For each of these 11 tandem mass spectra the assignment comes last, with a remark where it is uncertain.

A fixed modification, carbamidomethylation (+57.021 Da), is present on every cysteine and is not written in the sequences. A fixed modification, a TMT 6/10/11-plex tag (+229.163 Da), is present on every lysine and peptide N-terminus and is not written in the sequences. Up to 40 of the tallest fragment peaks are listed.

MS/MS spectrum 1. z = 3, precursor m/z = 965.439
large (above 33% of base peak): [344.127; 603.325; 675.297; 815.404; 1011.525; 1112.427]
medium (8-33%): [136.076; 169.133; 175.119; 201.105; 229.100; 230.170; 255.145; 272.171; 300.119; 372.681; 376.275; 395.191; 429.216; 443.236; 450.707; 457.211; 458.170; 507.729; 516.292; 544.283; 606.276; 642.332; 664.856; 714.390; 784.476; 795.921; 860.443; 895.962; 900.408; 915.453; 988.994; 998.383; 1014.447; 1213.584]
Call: TCDS(ph)PQNPMDLISDPVPDSPFPR - almost certain, 99%
Peak labels: 344.127 (int(PMD)), 1011.525 (y9), 603.325 (y5), 1112.427 (b7), 815.404 (y7), 675.297 (b4-98), 1213.584 (y11), 1014.447 (b7-98), 606.276 (b3), 998.383 (b6), 457.211 (int(PMDL)), 272.171 (y2), 458.170 (int(NPMD)), 255.145 (y2-17), 201.105 (int(PM-28)), 900.408 (b6-98), 516.292 (y4), 230.170 (whole tag), 300.119 (int(SDP)), 429.216 (int(SPFP)), 175.119 (y1), 229.100 (int(PM))

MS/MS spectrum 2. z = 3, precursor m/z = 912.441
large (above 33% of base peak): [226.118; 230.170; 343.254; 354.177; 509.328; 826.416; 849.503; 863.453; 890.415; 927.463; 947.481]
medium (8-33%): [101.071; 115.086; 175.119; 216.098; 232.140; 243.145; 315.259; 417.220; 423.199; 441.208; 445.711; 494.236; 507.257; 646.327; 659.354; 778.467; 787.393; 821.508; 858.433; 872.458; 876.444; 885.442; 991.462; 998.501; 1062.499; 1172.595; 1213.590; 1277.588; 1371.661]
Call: LPS(ph)PTAAPQQSASQATPM(ox)TQGQGR - almost certain, 99%
Peak labels: 947.481 (b7), 826.416 (y8-64), 343.254 (b1), 890.415 (y8), 849.503 (b7-98), 509.328 (b3-98), 226.118 (int(PQ)), 354.177 (int(PQQ)), 230.170 (whole tag), 927.463 (y9-64), 991.462 (y9), 998.501 (y10-64), 646.327 (y6), 417.220 (y4), 1213.590 (y12-64), 445.711 (y8(2+)), 858.433 (b6-18), 216.098 (int(QS)), 1062.499 (y10), 876.444 (b6), 778.467 (b6-98), 232.140 (y2), 441.208 (int(PQQS)), 175.119 (y1), 315.259 (a1), 787.393 (b5-18), 101.071 (imm(Q)), 1371.661 (y14-64), 1277.588 (y12), 1172.595 (b9)

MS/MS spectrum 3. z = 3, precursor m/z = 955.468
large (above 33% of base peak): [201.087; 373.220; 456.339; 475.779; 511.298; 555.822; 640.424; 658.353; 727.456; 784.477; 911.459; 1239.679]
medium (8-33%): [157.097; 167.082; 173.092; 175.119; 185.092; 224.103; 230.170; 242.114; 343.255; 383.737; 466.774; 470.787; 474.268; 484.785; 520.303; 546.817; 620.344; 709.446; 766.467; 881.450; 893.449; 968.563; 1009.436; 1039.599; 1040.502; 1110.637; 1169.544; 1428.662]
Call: LLPSSGPSAAEVSTAEEPSS(ph)PSTPTR - highly likely, 85% or LLPSSGPSAAEVSTAEEPS(ph)SPSTPTR - less likely, 15%
The doubt is over which residue is modified.
Peak labels for the first candidate: 456.339 (b2), 658.353 (y6), 373.220 (y3), 784.477 (b6), 911.459 (y9-98), 727.456 (b5), 640.424 (b4), 1239.679 (b11), 201.087 (int(AE)), 230.170 (whole tag), 343.255 (b1), 1009.436 (y9), 175.119 (y1), 1039.599 (b9), 167.082 (int(PS-18)), 224.103 (int(SGP-18)), 1110.637 (b10), 474.268 (y4), 968.563 (b8), 1169.544 (y11-98), 173.092 (int(TA)), 242.114 (int(SGP)), 766.467 (b6-18), 185.092 (int(PS)), 1428.662 (y14-98), 709.446 (b5-18), 157.097 (int(PS-28)), 1040.502 (y10-98)

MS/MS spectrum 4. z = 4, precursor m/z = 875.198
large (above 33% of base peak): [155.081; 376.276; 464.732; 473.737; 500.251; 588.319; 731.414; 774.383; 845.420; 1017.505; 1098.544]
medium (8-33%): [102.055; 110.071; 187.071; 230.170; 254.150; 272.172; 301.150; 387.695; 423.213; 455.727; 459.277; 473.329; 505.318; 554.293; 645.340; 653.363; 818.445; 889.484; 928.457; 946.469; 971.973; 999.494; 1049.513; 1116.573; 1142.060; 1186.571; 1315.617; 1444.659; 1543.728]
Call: ASAEGEATAVVSPGVTQAVVEEHCASPEEK - almost certain, 99%
Peak labels: 774.383 (b6), 731.414 (y4), 1017.505 (b9), 1098.544 (y18(2+)), 155.081 (int(PG)), 376.276 (y1), 588.319 (b4), 845.420 (b7), 230.170 (whole tag), 645.340 (b5), 1049.513 (y7), 1116.573 (b10), 818.445 (y5), 1186.571 (y8), 928.457 (b8-18), 946.469 (b8), 889.484 (y6), 110.071 (imm(H)), 102.055 (imm(E)), 1543.728 (y11), 1444.659 (y10), 971.973 (y15(2+)), 254.150 (int(PGV)), 187.071 (int(EG)), 1142.060 (y19(2+)), 505.318 (y2), 554.293 (int(PGVTQA)), 459.277 (b3), 999.494 (b9-18), 1315.617 (y9), 301.150 (int(TQA))

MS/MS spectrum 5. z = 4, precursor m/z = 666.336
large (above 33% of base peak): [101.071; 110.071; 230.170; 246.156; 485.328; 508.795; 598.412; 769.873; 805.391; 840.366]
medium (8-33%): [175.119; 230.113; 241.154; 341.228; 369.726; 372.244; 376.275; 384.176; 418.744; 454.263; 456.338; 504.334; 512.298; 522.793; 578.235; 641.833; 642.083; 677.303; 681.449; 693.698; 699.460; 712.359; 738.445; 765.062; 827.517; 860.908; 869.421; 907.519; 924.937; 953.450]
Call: AALLTQQADS(ph)SEDREPHQK - about even, 55% or AALLTQQADSS(ph)EDREPHQK - about even, 45%
The doubt is over which residue is modified.
Peak labels for the first candidate: 485.328 (b3), 598.412 (b4), 110.071 (imm(H)), 230.170 (whole tag), 769.873 (y11-98(2+)), 101.071 (imm(Q)), 805.391 (y12-98(2+)), 372.244 (b2), 699.460 (b5), 504.334 (y2), 376.275 (y1), 681.449 (b5-18), 512.298 (y6(2+)), 712.359 (y10-98(2+)), 738.445 (y4), 230.113 (int(TQ)), 869.421 (y13-98(2+)), 827.517 (b6), 369.726 (y4(2+))

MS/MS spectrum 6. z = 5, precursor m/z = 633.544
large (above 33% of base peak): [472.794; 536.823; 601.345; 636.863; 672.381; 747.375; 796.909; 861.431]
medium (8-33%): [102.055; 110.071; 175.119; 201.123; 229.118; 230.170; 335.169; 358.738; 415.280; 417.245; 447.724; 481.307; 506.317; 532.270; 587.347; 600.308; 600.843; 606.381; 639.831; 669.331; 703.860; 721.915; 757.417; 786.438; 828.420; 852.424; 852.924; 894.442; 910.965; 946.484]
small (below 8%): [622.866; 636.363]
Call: KEIDQEAAVEVSQLRDPQHDLER - almost certain, 99%
Peak labels: 672.381 (b8(2+)), 636.863 (b7(2+)), 601.345 (b6(2+)), 472.794 (b4(2+)), 747.375 (y12(2+)), 536.823 (b5(2+)), 861.431 (y14(2+)), 796.909 (y13(2+)), 894.442 (y7), 417.245 (y3), 175.119 (y1), 669.331 (y5), 757.417 (b16(3+)), 102.055 (imm(E)), 532.270 (y4), 910.965 (y15(2+)), 110.071 (imm(H)), 721.915 (b9(2+)), 786.438 (b10(2+)), 447.724 (y7(2+)), 946.484 (y16(2+)), 852.924 (y14-17(2+)), 335.169 (y5(2+)), 415.280 (b3(2+)), 703.860 (y11(2+)), 230.170 (whole tag), 358.738 (b2(2+)), 201.123 (int(ID-28)), 229.118 (int(ID)), 852.424 (y14-18(2+)), 639.831 (y10(2+))

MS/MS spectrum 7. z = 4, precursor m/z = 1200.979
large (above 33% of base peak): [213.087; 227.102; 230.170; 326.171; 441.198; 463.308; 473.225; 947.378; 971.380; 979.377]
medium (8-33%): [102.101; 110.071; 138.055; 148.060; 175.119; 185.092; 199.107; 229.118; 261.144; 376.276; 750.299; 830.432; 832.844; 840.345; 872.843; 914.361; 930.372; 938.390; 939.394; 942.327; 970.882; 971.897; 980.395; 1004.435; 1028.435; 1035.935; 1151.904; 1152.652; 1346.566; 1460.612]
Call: FSEM(ox)M(ox)DHMGGDEDVDLPEVDGADDDS(ph)QDSDDEKMPDLE - less likely, 30% or FSEM(ox)MDHM(ox)GGDEDVDLPEVDGADDDSQDS(ph)DDEKMPDLE - less likely, 10% or FSEM(ox)MDHM(ox)GGDEDVDLPEVDGADDDS(ph)QDSDDEKMPDLE - less likely, 10% or FSEMM(ox)DHM(ox)GGDEDVDLPEVDGADDDS(ph)QDSDDEKMPDLE - less likely, 5%
The doubt is over which residue is modified.
Peak labels for the first candidate: 473.225 (y4), 979.377 (b15(2+)), 326.171 (int(DLP)), 230.170 (whole tag), 441.198 (int(PEVD)), 261.144 (y2), 110.071 (imm(H)), 750.299 (b11(2+)), 148.060 (y1)

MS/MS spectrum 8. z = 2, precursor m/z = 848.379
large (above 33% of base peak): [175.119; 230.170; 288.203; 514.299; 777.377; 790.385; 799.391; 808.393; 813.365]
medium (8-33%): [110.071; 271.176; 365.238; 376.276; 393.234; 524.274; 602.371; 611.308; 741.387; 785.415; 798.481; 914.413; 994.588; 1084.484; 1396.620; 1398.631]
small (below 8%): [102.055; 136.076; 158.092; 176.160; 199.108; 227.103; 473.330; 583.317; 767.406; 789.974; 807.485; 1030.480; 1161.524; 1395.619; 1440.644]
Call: YMSSDTTS(ph)PELR - almost certain, 98%
Peak labels: 230.170 (whole tag), 799.391 (precursor-98(2+)), 514.299 (y4), 175.119 (y1), 288.203 (y2), 813.365 (b5), 393.234 (b1), 914.413 (b6), 365.238 (a1), 524.274 (b2), 1084.484 (b8-98), 611.308 (b3), 271.176 (y2-17), 785.415 (y7-98), 583.317 (a3), 199.108 (int(PE-28)), 102.055 (imm(E)), 227.103 (int(PE)), 158.092 (y1-17), 136.076 (imm(Y))

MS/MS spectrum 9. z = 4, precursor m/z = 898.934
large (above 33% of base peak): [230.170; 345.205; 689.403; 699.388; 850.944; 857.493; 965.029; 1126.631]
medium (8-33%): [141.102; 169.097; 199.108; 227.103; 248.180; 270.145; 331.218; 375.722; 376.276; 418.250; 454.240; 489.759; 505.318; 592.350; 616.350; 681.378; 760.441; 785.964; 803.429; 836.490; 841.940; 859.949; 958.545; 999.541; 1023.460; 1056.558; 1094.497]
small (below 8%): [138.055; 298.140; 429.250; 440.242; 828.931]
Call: TSPTT(ph)PEASTTNS(ph)PCTSKPATPAPSEK - highly likely, 95%
Peak labels: 699.388 (b5-98), 689.403 (y4), 857.493 (y6), 230.170 (whole tag), 345.205 (y4(2+)), 1126.631 (y9), 965.029 (y14(2+)), 376.276 (y1), 418.250 (b2), 592.350 (y3), 616.350 (b4), 227.103 (int(PE)), 958.545 (y7), 505.318 (y2), 760.441 (y5), 803.429 (int(PCTSK)), 169.097 (int(PA)), 1056.558 (y16-98(2+)), 331.218 (b1), 270.145 (int(PAT)), 1094.497 (b8), 199.108 (int(PT)), 141.102 (int(PA-28)), 1023.460 (b7), 785.964 (y11(2+)), 836.490 (y12(2+)), 999.541 (y15-98(2+)), 298.140 (int(PEA)), 429.250 (y6(2+))

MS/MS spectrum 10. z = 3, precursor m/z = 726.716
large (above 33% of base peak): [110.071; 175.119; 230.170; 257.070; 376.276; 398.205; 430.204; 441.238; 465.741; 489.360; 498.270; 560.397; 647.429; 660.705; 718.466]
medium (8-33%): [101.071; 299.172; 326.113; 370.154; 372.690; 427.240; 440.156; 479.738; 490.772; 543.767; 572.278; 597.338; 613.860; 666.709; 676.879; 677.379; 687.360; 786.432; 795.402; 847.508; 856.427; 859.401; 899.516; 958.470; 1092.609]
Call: MHVM(ox)DVQGSTEASAIK - almost certain, 99%
Peak labels: 430.204 (b5(2+)), 376.276 (y1), 230.170 (whole tag), 647.429 (y4), 489.360 (y2), 110.071 (imm(H)), 498.270 (b2), 718.466 (y5), 560.397 (y3), 372.690 (b4(2+)), 479.738 (b6(2+)), 597.338 (b3), 859.401 (b5), 795.402 (b5-64), 543.767 (b7(2+)), 958.470 (b6), 847.508 (y6), 1092.609 (y9), 299.172 (b3(2+)), 101.071 (imm(Q)), 572.278 (b8(2+))

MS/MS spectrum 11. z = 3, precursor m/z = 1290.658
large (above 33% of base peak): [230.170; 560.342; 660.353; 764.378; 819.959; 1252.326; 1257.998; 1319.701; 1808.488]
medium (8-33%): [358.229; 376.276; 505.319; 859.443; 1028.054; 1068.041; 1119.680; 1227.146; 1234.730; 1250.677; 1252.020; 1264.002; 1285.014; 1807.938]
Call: QGFSDKES(ph)PVSDLTSDLYQDKQEEK - highly likely, 90%
Peak labels: 1257.998 (precursor-98(3+)), 230.170 (whole tag), 819.959 (y9(2+)), 660.353 (b8-98(2+)), 1319.701 (b8-98), 560.342 (y5(2+)), 764.378 (b5), 376.276 (y1), 1119.680 (y5), 1227.146 (y17(2+)), 1028.054 (y13(2+)), 859.443 (b12-98(2+)), 358.229 (b1), 505.319 (y2), 1250.677 (b7)

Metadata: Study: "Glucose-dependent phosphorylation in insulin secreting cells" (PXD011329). Organism of origin: Rattus norvegicus. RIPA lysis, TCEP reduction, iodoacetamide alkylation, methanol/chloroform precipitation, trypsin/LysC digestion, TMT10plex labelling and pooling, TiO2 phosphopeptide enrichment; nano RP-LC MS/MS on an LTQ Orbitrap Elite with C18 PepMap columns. Cleaved with trypsin. Tandem mass spectra were obtained on LTQ Orbitrap Elite.